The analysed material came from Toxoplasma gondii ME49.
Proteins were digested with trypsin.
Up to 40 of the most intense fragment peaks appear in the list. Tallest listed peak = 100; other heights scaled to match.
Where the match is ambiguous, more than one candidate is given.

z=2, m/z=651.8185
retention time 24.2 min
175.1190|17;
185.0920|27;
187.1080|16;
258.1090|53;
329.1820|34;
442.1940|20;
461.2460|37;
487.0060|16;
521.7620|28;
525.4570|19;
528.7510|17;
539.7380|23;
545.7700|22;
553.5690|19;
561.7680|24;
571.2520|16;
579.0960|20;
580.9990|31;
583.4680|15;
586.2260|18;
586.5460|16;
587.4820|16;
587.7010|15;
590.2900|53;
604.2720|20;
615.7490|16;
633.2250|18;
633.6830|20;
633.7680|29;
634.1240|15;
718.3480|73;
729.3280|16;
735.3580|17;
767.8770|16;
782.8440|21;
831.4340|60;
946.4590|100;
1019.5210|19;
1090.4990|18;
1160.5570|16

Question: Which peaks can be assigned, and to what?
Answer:
y(1) +R 175.1190
y(5) 461.2460
y(6) +E 590.2900
y(7) +Q 718.3480
y(8) +L 831.4340
y(9) +D 946.4590
y(11) +DV 1160.5570
b(3) +AAD 258.1090

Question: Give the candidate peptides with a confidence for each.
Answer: AADVDLQESAAGR [0.99]

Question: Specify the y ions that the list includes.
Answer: y1, y5, y6, y7, y8, y9 and y11.

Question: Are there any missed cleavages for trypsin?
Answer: No site was missed.

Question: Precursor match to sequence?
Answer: The error is +1.0 ppm relative to the theoretical m/z of 651.8179.